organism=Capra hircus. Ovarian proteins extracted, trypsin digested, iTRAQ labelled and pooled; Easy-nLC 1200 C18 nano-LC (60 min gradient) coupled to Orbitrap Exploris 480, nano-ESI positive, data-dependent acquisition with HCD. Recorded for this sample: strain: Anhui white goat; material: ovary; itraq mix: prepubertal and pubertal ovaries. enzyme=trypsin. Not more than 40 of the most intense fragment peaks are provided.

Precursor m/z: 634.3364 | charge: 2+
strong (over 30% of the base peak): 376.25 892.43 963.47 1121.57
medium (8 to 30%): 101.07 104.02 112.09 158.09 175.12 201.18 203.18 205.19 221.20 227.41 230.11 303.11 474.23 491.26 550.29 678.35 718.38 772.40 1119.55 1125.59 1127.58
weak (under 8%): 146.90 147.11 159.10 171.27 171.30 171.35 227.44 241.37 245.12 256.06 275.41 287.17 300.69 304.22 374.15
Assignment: [iTRAQ8plex]-AC[Propionamide]QVTQSR - good
Mods: an iTRAQ 8-plex tag on the N-terminus and propionamide on C2
Calculated monoisotopic mass: 1266.6657 Da
Intensity explained: 35%
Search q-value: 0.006
Neutral mass: 1266.658 Da
Ion assignments:
- imm(Q), 101.07
- imm(R-NH3), 112.09
- y1-NH3, 158.09
- y1, 175.12
- y2-NH3, 245.12
- b1, 376.25
- y4-NH3, 474.23
- y4, 491.26
- b2, 550.29
- b3, 678.35
- y6, 718.38
- y7, 892.43